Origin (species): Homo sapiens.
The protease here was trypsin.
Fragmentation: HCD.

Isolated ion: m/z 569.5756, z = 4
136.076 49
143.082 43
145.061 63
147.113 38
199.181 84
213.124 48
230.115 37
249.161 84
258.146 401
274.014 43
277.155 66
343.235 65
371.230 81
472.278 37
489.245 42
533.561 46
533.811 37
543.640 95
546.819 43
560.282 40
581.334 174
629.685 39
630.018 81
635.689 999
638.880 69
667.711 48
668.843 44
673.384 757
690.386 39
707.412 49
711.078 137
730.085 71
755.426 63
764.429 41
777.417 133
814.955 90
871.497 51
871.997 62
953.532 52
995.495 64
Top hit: SGLIYLTNHIAPHARNGLSLK
Confidence: very strong
Chemical formula: C102H167N31O28
Monoisotopic mass: 2274.2597 Da
Matched intensity: 81%
Cleavages seen: 11 of 20
Source protein: DNA-binding protein Ikaros (IKZF1, Q13422)
Location: 409-429
Precursor neutral mass: 2274.273 Da
Fragment annotation:
136.076 49 Y immonium
143.082 43 ?
145.061 63 b2
147.113 38 y1
199.181 84 ?
213.124 48 ?
230.115 37 ?
249.161 84 int. IY-CO
258.146 401 b3
274.014 43 ?
277.155 66 int. IY
343.235 65 a4
371.230 81 b4
472.278 37 ?
489.245 42 ?
533.561 46 y19^4
533.811 37 y19^4 isotope
543.640 95 y15^3
546.819 43 y10^2
560.282 40 ?
581.334 174 y16^3
629.685 39 ?
630.018 81 ?
635.689 999 y17^3
638.880 69 y12^2
667.711 48 ?
668.843 44 ?
673.384 757 y18^3
690.386 39 ?
707.412 49 y13^2
711.078 137 y19^3
730.085 71 y20^3
755.426 63 y14-H2O^2
764.429 41 y14^2
777.417 133 ?
814.955 90 y15^2
871.497 51 y16^2
871.997 62 y16^2 isotope
953.532 52 ?
995.495 64 ?